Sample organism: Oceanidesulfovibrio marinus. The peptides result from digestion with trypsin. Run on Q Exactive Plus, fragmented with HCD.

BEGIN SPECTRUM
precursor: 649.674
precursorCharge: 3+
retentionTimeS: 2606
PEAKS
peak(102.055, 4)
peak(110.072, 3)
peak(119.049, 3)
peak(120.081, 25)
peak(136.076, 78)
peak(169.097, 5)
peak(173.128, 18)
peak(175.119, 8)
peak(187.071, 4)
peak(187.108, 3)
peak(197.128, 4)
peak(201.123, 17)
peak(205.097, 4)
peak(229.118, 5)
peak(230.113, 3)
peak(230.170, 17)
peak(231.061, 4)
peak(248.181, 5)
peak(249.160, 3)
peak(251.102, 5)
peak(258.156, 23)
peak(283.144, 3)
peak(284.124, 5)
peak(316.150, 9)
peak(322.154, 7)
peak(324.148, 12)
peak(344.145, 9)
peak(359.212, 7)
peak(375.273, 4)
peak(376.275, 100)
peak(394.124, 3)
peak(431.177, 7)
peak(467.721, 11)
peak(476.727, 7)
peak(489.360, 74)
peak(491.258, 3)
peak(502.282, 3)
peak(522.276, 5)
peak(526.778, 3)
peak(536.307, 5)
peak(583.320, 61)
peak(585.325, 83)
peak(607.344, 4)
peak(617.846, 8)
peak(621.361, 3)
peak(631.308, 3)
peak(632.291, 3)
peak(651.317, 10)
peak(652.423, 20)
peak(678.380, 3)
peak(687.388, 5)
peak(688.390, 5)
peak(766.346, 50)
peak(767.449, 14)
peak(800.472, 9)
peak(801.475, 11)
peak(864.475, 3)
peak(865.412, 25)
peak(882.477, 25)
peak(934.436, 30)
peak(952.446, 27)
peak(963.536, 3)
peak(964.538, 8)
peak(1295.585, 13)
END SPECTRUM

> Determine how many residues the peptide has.
Number of residues: 12.

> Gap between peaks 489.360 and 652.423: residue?
Delta = 163.063; match: tyrosine (Y) (residue mass 163.063).

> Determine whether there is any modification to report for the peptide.
Yes. What should be reported: a TMT 6/10/11-plex tag on the N-terminus and a TMT 6/10/11-plex tag on K12.

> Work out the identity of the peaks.
y1 +K(+229.16) = 376.275, y2 +L = 489.360, y3 +Y = 652.423, y4 +D = 767.449, y5 +D = 882.477, b1 +(+229.16)-E = 359.212, b2 +Y = 522.276, b3 +E = 651.317, b4 +D = 766.346, b5 +V = 865.412, b6 +S = 952.446, b9 +IDD = 1295.585, b6-H2O = 934.436, int(VS-H2O) = 169.097, int(SI-CO) = 173.128, int(VS) = 187.108, int(SI) = 201.123, int(ID) = 229.118, int(DD) = 231.061, int(SID) = 316.150, int(EDV) = 344.145, int(DDY) = 394.124, int(EDVS) = 431.177, Imm-E = 102.055, Imm-Y = 136.076, intact tag = 230.170

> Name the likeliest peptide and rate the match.
(+229.16)-EYEDVSIDDYLK(+229.16) - 99%

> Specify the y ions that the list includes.
y1, y2, y3, y4 and y5.

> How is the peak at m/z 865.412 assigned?
The ion b5 gives the peak at m/z 865.412; it corresponds to the first 5 residues (EYEDV), charge 1+.

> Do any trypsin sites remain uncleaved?
No missed sites.